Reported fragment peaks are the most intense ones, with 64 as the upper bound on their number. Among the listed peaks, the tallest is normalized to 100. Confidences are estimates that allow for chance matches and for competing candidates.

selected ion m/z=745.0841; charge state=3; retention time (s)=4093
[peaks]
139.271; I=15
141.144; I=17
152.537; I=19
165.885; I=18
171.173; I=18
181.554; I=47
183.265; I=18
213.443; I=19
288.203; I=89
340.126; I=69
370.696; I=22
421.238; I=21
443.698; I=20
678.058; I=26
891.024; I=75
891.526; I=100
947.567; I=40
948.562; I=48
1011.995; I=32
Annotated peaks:
y2: 288.203
b3: 340.126
y15^2+: 891.024
y15^2+ M+1: 891.526
y16^2+: 947.567
Ranked matches:
1. DSHLTLLNQLLQGLRQDLR: weak, 60%
2. something else: weak, 40%

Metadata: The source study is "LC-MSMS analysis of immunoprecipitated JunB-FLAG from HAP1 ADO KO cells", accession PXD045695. In terms of species, the sample is from Homo sapiens. Protease used: trypsin. Instrument used: Orbitrap Eclipse. Fragmentation used: HCD.